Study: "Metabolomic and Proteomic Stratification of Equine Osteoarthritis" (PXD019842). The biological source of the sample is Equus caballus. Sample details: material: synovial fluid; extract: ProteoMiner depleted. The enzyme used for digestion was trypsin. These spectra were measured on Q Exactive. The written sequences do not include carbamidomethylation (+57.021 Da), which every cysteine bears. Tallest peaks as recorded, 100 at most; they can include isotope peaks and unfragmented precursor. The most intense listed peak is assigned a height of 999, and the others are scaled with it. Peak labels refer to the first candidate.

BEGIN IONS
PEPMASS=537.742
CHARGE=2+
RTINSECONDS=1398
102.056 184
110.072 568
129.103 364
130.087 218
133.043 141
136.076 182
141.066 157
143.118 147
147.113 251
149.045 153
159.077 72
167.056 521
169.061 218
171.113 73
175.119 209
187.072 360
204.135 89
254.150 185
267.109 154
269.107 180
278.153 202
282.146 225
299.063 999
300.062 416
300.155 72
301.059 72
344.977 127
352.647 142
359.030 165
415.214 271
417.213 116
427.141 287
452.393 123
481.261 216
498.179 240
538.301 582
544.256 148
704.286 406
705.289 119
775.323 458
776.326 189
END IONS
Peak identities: 147.113 (y1 +K); 278.153 (y2 +M); 415.214 (y3 +H); 544.256 (y4 +E); 704.286 (y5 +C); 352.647 (y5²⁺); 775.323 (y6 +A); 187.072 (b2 +EG); 300.155 (b3 +L); 129.103 (y1-H2O); 130.087 (y1-NH3); 169.061 (b2-H2O); 282.146 (b3-H2O); 102.056 (a1); 159.077 (a2); 143.118 (GL-CO internal); 171.113 (GL internal); 267.109 (EH internal); 269.107 (HM internal); 427.141 (CEH internal); 498.179 (ACEH internal); 110.072 (immonium H); 133.043 (immonium C(cam)); 705.289 (y5 isotope); 776.326 (y6 isotope)
First choice: EGLACEHMK
Confidence in the match: 0.99
Could also be: none found
Modified residues: only the fixed ones; Calculated monoisotopic mass: 1073.4634 Da; Matched intensity: 57%; Backbone bonds with an ion: 7 of 8; Source protein: Complement C8 alpha chain (C8A, A0A5F5PQS3); Organism: Equus caballus; Neutral mass: 1073.469 Da; Order not shown by the fragments: E1-G2